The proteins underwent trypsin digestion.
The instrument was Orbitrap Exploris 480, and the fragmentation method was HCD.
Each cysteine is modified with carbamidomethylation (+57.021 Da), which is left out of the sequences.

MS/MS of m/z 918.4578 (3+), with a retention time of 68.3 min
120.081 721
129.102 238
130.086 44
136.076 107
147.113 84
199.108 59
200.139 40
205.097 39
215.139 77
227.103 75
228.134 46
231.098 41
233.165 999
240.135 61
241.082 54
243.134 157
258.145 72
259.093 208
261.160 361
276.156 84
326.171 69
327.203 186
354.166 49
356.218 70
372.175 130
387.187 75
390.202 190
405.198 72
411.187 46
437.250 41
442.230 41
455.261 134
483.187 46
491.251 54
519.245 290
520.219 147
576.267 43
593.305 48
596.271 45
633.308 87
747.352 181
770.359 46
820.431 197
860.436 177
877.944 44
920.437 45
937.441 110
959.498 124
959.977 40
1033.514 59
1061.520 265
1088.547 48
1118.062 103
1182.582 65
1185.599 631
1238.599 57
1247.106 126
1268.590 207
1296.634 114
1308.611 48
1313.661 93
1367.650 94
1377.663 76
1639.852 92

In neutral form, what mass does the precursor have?
That works out to 2752.352 Da: (m/z − 1.00728) × 3.

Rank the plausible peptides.
FIEEIGFYDPTKQPEVLNIDEEK, confident

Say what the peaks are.
F immonium 120.081, y1-H2O 129.102, y1-NH3 130.086, Y immonium 136.076, y1 147.113, internal PT 199.108, internal LN-CO 200.139, internal GF 205.097, internal IE-CO 215.139, internal PE 227.103, internal LN 228.134, internal EE-CO 231.098, a2 233.165, internal EE-H2O 241.082, internal IE 243.134, y2-H2O 258.145, internal EE 259.093, b2 261.160, y2 276.156, internal PEV 326.171, internal PTK 327.203, internal IEE-H2O 354.166, internal IEE 372.175, y3-H2O 387.187, b3 390.202, y3 405.198, internal DPTK 442.230, internal PTKQ 455.261, internal GFYD 483.187, a4 491.251, b4 519.245, y10 2+ 593.305, y5 633.308, y6 747.352, y14 2+ 820.431, y7 860.436, y15 2+ 877.944, y8 959.498, y18 2+ 1061.520, y9 1088.547, y19 2+ 1118.062, y20 2+ 1182.582, y10 1185.599, y21-NH3 2+ 1238.599, y21 2+ 1247.106, y11-NH3 1296.634, y11 1313.661, y14 1639.852

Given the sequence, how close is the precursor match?
Theory gives m/z 918.4567; the error is then +1.2 ppm.

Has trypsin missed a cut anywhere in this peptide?
The missed-cleavage count is 1, with no cut after K12.

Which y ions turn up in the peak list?
y1, y2, y3, y5, y6, y7, y8, y9, y10, y11, y14, y15, y18, y19, y20 and y21.

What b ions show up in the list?
b2, b3 and b4.